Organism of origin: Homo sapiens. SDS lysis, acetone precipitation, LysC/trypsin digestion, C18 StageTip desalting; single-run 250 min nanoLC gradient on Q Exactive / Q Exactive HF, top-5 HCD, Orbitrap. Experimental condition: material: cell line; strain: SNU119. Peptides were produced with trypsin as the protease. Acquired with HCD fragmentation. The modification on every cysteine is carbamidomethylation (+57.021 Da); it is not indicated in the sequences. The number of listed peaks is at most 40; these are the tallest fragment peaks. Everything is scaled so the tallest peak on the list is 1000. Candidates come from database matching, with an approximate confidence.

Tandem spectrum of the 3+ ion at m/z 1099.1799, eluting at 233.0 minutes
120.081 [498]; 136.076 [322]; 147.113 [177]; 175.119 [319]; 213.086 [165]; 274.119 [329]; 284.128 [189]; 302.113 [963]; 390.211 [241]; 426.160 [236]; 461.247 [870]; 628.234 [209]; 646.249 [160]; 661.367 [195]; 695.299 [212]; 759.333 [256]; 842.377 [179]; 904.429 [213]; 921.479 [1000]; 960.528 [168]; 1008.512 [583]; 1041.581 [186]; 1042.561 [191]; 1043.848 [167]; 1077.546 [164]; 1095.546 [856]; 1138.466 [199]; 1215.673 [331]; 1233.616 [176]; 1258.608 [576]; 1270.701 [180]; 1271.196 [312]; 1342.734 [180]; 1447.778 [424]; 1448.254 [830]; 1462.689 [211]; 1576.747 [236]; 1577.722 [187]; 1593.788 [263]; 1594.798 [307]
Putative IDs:
  EGEAGMALTYDPTAAIQNGFYSSPYSIATNR (good, 90%)
PTMs: none; Calculated monoisotopic mass: 3294.5139 Da; Precursor error: +1.2 ppm; Explained intensity: 56%; Cleavages seen: 13 of 30; Neutral mass: 3294.518 Da; Order not shown by the fragments: E1-A7, T9-D11, P12-Q17, G19-F20, P24-Y25, S26-I27, T29-N30
Ions assigned:
* 120.081 = imm(F)
* 136.076 = imm(Y)
* 175.119 = y1
* 213.086 = DP internal
* 390.211 = y3
* 426.160 = b5-H2O
* 461.247 = y4
* 628.234 = b7-H2O
* 646.249 = b7
* 661.367 = y6
* 759.333 = b8
* 842.377 = b9-H2O
* 921.479 = y8
* 1008.512 = y9
* 1077.546 = y10-H2O
* 1095.546 = y10
* 1138.466 = b11
* 1258.608 = y11
* 1462.689 = y13
* 1576.747 = y14